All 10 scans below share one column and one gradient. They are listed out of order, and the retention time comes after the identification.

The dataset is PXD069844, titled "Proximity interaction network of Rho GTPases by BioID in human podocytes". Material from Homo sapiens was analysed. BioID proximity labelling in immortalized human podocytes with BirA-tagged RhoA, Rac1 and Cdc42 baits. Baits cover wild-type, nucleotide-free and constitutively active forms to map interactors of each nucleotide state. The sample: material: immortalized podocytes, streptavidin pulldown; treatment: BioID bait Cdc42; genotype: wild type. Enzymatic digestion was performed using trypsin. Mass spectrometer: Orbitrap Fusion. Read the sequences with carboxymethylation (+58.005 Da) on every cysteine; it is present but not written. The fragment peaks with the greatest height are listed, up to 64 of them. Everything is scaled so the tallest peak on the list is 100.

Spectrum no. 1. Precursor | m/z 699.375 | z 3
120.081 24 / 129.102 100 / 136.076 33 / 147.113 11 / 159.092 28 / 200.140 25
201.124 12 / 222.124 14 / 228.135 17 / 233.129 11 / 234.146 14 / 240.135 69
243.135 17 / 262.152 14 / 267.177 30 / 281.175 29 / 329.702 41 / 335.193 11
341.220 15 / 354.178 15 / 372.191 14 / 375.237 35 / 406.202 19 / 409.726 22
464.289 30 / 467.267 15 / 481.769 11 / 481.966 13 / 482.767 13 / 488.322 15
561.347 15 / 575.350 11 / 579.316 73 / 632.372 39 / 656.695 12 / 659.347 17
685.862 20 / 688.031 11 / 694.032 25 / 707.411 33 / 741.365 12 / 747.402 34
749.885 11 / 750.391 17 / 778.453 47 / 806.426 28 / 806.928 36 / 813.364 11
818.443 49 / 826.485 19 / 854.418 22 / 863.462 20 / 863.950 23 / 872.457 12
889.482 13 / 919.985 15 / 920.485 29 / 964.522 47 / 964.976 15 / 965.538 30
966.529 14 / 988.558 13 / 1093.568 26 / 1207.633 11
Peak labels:
* 120.081 = Imm-F
* 129.102 = y1-18
* 136.076 = Imm-Y
* 147.113 = y1
* 159.092 = y3-18^2+
* 234.146 = y2
* 240.135 = b2-18
* 243.135 = b4^2+
* 335.193 = y3
* 341.220 = int. NIL
* 354.178 = b3-18
* 372.191 = b3
* 467.267 = b4-18
* 482.767 = y8^2+
* 579.316 = y5
* 707.411 = y6
* 741.365 = y12-17^2+
* 749.885 = y12^2+
* 750.391 = b12-18^2+
* 778.453 = y7
* 806.426 = y13^2+
* 806.928 = y13^2+ isotope
* 872.457 = b7-18
* 919.985 = y15^2+
* 920.485 = y15^2+ isotope
* 964.522 = y8
* 1093.568 = y9
Best hit: EKNILEYLEWAKPFTSK
Reliability: 99%
tR = 125.3 min

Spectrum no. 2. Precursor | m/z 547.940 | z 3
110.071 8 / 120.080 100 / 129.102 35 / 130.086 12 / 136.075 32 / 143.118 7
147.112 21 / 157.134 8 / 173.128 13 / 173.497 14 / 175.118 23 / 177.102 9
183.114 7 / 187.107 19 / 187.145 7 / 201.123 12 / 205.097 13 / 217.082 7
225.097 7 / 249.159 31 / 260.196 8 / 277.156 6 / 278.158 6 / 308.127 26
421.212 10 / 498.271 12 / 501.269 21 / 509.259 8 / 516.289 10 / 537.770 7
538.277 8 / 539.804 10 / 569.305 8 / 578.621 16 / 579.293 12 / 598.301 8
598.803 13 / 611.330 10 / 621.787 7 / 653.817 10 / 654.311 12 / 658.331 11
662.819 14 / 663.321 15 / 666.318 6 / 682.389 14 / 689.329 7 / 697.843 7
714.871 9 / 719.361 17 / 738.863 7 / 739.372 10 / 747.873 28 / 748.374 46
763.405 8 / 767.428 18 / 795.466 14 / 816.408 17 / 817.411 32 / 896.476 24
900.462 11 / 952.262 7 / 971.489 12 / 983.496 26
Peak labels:
* 110.071 = Imm-H
* 120.080 = Imm-F
* 129.102 = y1-18
* 130.086 = y1-17
* 147.112 = y1
* 177.102 = a2
* 205.097 = b2
* 308.127 = y2
* 421.212 = y3
* 598.301 = y10^2+
* 653.817 = y11-18^2+
* 654.311 = y11-17^2+
* 662.819 = y11^2+
* 663.321 = y11^2+ isotope
* 719.361 = y12^2+
* 738.863 = y13-18^2+
* 739.372 = y13-18^2+ isotope
* 747.873 = y13^2+
* 748.374 = y13^2+ isotope
* 763.405 = y6
* 900.462 = y7
* 971.489 = y8
Best hit: FGLESHAHTIQICK
Reliability: 99%
tR = 69.8 min

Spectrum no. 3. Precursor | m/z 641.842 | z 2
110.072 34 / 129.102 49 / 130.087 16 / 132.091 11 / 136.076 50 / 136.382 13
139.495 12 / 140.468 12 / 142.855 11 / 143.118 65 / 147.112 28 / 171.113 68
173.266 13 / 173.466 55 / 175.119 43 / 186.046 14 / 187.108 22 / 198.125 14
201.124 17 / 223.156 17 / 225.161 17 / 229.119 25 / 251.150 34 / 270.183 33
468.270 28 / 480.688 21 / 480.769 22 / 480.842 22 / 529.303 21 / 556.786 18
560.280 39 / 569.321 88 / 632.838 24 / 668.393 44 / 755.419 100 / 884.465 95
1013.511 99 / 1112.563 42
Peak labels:
* 110.072 = Imm-H
* 143.118 = a2
* 171.113 = b2
* 175.119 = y1
* 187.108 = int. SV
* 201.124 = int. VT
* 229.119 = int. VE
* 270.183 = b3
* 468.270 = y4
* 556.786 = y10^2+
* 569.321 = y5
* 632.838 = precursor-18^2+
* 668.393 = y6
* 755.419 = y7
* 884.465 = y8
* 1013.511 = y9
* 1112.563 = y10
Best hit: GIVEESVTGVHR
Reliability: 99%
tR = 59.2 min

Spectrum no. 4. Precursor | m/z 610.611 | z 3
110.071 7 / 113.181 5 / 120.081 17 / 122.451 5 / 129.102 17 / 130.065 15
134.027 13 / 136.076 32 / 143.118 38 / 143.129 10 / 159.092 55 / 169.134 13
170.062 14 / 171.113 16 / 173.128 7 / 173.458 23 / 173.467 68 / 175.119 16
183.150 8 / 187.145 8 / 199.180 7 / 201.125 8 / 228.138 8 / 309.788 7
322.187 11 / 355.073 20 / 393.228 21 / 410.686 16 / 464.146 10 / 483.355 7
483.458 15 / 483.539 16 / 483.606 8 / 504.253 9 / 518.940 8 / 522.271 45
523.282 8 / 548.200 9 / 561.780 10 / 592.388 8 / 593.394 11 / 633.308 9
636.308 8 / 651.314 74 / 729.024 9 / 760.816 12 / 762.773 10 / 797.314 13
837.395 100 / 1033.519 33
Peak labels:
* 120.081 = Imm-F
* 136.076 = Imm-Y
* 143.118 = a2
* 159.092 = Imm-W
* 171.113 = b2
* 175.119 = y1
* 322.187 = y2
* 393.228 = y3
* 410.686 = y6-17^2+
* 464.146 = int. STNC
* 504.253 = b5-18
* 522.271 = y4
* 633.308 = y5-18
* 636.308 = b6
* 651.314 = y5
* 797.314 = b7
* 837.395 = y6
* 1033.519 = y8
Best hit: AVYSTNCPVWEEAFR
Reliability: 99%
tR = 121.0 min

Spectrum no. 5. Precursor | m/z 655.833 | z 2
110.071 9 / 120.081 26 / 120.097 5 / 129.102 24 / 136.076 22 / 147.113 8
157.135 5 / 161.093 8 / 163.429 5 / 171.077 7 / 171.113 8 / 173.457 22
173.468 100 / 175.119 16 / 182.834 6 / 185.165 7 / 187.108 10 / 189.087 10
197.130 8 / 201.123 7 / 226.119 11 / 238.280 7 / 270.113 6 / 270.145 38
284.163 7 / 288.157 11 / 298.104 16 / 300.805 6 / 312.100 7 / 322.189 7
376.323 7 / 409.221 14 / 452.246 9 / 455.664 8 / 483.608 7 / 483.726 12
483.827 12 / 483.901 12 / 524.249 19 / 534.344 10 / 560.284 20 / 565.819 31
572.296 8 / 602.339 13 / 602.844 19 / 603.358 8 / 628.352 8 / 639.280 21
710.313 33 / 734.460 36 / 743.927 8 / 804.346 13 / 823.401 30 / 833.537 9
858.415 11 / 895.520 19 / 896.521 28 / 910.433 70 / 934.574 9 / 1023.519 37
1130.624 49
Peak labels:
* 120.081 = Imm-F
* 161.093 = a2
* 171.077 = b2-18
* 175.119 = y1
* 189.087 = b2
* 270.145 = b3-18
* 288.157 = b3
* 322.189 = y2
* 409.221 = y3
* 524.249 = y4
* 639.280 = y5
* 710.313 = y6
* 823.401 = y7
* 910.433 = y8
* 1023.519 = y9
Best hit: TSVLSLADDSFR
Reliability: 99%
tR = 106.1 min

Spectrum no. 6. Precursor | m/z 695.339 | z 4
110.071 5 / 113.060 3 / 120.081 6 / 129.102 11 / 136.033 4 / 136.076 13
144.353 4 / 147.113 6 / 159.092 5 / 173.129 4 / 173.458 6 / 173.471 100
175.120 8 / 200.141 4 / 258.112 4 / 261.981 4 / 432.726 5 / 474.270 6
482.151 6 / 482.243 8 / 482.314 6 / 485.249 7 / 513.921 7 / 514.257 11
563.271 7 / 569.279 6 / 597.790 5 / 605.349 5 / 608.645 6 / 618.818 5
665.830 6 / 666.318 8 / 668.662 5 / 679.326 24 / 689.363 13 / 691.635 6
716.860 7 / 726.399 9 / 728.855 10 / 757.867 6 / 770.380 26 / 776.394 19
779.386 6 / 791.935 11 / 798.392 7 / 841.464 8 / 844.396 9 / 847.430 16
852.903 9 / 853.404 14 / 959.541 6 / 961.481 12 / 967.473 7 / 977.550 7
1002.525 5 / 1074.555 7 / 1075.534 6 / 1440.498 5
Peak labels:
* 110.071 = Imm-H
* 136.076 = Imm-Y
* 175.120 = y1
* 474.270 = y4
* 485.249 = b4
* 569.279 = b9^2+
* 597.790 = b10^2+
* 679.326 = b11^2+
* 689.363 = y6
* 726.399 = b6
* 728.855 = b12^2+
* 770.380 = b13-18^2+
* 776.394 = y7
* 779.386 = b13^2+
* 844.396 = b14-17^2+
* 847.430 = y8
* 852.903 = b14^2+
* 853.404 = b14^2+ isotope
* 961.481 = y9
* 1074.555 = y10
Best hit: NRVDLQHLCGYVTM[+15.9949]LNASSQLADR
Reliability: 99%
tR = 112.8 min

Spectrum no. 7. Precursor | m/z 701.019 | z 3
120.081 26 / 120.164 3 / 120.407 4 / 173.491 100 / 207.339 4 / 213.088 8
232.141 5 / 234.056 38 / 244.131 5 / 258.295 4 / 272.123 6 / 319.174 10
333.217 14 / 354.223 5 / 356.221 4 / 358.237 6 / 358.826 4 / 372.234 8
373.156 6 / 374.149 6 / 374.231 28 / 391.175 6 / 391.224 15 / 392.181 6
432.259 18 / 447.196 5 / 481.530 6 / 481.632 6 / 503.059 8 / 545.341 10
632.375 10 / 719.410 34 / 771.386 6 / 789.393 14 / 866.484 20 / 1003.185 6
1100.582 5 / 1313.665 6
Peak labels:
* 120.081 = Imm-F
* 213.088 = b2-17
* 232.141 = y2
* 319.174 = y3
* 432.259 = y4
* 545.341 = y5
* 632.375 = y6
* 719.410 = y7
* 771.386 = b6-18
* 789.393 = b6
* 866.484 = y8
* 1100.582 = y10
Best hit: QTLM[+15.9949]WIPDSFFSSLLSGR
Reliability: 99%
tR = 167.4 min

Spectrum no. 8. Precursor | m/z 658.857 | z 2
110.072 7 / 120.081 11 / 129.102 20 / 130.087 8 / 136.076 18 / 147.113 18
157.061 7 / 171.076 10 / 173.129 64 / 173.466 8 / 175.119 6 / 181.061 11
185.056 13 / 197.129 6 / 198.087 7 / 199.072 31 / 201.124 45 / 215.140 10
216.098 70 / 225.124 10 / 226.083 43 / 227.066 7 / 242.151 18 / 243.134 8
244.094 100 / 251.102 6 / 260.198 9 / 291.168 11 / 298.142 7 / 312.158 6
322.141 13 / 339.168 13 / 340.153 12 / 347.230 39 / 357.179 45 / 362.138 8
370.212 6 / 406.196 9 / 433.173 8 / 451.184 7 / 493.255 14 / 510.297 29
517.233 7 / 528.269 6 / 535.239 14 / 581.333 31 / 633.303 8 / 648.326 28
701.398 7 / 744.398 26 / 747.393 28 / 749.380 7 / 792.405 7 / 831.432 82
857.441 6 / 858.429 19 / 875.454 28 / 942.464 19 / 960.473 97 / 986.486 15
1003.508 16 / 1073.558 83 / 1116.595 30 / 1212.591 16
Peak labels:
* 129.102 = y1-18
* 130.087 = y1-17
* 147.113 = y1
* 173.129 = a2
* 201.124 = b2
* 291.168 = y3
* 370.212 = int. LQQ
* 406.196 = y4
* 493.255 = y9-18^2+
* 517.233 = y5-18
* 535.239 = y5
* 648.326 = y6
* 747.393 = y7
* 857.441 = y8-18
* 858.429 = y8-17
* 875.454 = y8
* 986.486 = y9-17
* 1003.508 = y9
* 1116.595 = y10
Best hit: TVLQQVIEDGSK
Reliability: 99%
tR = 91.4 min

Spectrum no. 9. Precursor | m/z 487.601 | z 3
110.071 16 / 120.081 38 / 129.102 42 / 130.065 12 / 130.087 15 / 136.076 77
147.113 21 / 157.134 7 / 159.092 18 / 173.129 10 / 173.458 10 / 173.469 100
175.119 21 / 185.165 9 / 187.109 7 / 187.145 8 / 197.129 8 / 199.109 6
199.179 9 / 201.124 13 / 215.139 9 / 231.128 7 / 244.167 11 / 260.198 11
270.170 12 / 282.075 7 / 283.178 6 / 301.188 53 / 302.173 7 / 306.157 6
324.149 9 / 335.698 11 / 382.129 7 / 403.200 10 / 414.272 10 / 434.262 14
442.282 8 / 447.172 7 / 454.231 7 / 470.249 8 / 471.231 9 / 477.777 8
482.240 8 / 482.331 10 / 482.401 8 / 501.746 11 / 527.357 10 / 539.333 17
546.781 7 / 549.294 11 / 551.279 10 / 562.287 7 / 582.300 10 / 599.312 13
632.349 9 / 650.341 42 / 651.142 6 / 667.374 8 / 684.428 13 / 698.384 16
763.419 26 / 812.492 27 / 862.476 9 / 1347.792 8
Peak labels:
* 110.071 = Imm-H
* 120.081 = Imm-F
* 129.102 = y1-18
* 130.087 = y1-17
* 147.113 = y1
* 159.092 = Imm-W
* 260.198 = y2
* 434.262 = y4
* 549.294 = y5
* 599.312 = b4
* 650.341 = y6
* 698.384 = b5
* 763.419 = y7
* 862.476 = y8
Best hit: KHWFVLTDSSLK
Reliability: 99%
tR = 84.4 min

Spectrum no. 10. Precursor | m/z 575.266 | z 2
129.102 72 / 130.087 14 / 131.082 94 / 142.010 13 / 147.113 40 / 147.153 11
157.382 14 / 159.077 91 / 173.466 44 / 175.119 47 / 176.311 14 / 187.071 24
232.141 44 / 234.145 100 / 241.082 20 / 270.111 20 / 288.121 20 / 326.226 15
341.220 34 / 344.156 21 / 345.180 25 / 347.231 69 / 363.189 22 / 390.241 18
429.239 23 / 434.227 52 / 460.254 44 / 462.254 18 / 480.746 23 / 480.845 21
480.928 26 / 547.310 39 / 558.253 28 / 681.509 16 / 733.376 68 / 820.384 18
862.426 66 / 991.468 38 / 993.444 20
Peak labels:
* 129.102 = y1-18
* 130.087 = y1-17
* 131.082 = a2
* 147.113 = y1
* 159.077 = b2
* 187.071 = int. EG
* 234.145 = y2
* 270.111 = b3-18
* 288.121 = b3
* 345.180 = y3-18
* 363.189 = y3
* 434.227 = y4
* 547.310 = y5
* 733.376 = y7
* 862.426 = y8
* 991.468 = y9
Best hit: SAEEGELAESK
Reliability: 99%
tR = 37.5 min